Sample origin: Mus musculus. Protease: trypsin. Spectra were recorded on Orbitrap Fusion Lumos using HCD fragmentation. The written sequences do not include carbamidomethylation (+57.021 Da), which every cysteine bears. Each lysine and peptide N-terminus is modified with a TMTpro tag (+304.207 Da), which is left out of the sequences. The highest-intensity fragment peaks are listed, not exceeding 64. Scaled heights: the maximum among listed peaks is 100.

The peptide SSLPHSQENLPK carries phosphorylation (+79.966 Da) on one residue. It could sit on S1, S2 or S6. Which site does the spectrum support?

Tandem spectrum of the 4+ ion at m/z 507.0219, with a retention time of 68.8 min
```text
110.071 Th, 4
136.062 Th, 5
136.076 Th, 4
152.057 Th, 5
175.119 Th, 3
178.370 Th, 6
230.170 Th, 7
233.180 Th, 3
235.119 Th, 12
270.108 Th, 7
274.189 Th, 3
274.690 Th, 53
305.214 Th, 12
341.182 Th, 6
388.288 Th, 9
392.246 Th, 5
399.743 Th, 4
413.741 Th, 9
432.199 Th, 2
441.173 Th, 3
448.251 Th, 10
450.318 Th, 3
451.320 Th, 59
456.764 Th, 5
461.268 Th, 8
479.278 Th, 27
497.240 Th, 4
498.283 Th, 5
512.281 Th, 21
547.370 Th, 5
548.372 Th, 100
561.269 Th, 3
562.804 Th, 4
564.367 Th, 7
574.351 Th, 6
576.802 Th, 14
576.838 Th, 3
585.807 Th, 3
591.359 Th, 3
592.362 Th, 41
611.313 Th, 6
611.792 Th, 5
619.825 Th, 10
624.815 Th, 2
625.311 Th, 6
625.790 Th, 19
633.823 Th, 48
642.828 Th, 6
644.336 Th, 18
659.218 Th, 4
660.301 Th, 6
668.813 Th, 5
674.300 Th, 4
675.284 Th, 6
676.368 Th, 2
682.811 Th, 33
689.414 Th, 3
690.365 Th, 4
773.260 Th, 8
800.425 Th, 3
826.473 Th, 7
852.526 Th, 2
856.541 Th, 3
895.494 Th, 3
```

The site is S6, and the peptide is written SSLPHS(+79.97)QENLPK. Checked against b5++ at 413.741, b2+ at 479.278 and b3+ at 592.362: S6 fits, no fit for S2. b5++ at 413.741, b2+ at 479.278 and b3+ at 592.362: consistent with S6, not with S1.

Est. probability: 99%
Peaks accounted for: 451.320 = y1+, 548.372 = y2+, 274.690 = y2++, 392.246 = b1+, 479.278 = b2+, 592.362 = b3+, 689.414 = b4+, 826.473 = b5+, 413.741 = b5++, 497.240 = b6++, 561.269 = b7++, 625.790 = b8++, 682.811 = b9++, 461.268 = b2-H2O+, 574.351 = b3-H2O+, 895.494 = b6-H3PO4+, 448.251 = b6-H3PO4++, 512.281 = b7-H3PO4++, 576.802 = b8-H3PO4++, 633.823 = b9-H3PO4++, 674.300 = b9-NH3++, 690.365 = b10-H3PO4++, 564.367 = a3+, 235.119 = int PH, 659.218 = int PHS(+79.97)QE, 773.260 = int PHS(+79.97)QEN, 110.071 = immonium H, 305.214 = cleaved tag